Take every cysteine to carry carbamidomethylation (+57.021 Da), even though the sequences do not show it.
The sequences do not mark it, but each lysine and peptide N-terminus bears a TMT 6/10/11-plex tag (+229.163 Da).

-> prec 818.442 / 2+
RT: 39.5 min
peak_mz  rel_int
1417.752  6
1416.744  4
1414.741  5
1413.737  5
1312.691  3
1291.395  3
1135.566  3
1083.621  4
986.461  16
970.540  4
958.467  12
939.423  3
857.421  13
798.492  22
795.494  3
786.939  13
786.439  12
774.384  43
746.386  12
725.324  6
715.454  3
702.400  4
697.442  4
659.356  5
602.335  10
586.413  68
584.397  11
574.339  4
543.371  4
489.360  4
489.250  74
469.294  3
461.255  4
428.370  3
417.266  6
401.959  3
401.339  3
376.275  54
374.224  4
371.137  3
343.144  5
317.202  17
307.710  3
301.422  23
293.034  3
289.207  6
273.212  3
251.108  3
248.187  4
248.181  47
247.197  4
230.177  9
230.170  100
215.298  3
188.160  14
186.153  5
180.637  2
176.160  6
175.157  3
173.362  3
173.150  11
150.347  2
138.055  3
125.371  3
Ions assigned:
* 230.170 = whole tag
* 489.250 = b3
* 586.413 = y3
* 376.275 = y1
* 774.384 = b6
* 798.492 = y5-CH4SO
* 317.202 = b1
* 986.461 = b8-CH4SO
* 857.421 = b7-CH4SO
* 786.939 = p-CH4SO^2 isotope
* 746.386 = a6
* 786.439 = p-CH4SO^2
* 602.335 = b4
* 289.207 = a1
* 659.356 = b5
* 970.540 = y7-CH4SO
* 461.255 = a3
* 374.224 = b2
* 697.442 = y4-H2O
* 489.360 = y2
* 574.339 = a4
* 1083.621 = y8-CH4SO
* 715.454 = y4
Top hit: SGDLGDM(+15.99)EPLK (99%)
Monoisotopic mass: 1634.8591 Da; Intensity explained: 66%; Species: Mus musculus; Residues whose order the peaks leave open: none

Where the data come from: Organism of origin: Mus musculus. Sample details: run type: fraction series; material: hippocampus; time: 12 months of age; extract: RIPA-insoluble fraction (8 M urea, 2% SDS); tmt mix: wild type and N40K transgenic; fraction: 35. The sample was digested using trypsin. Run on Q Exactive HF, fragmented with HCD.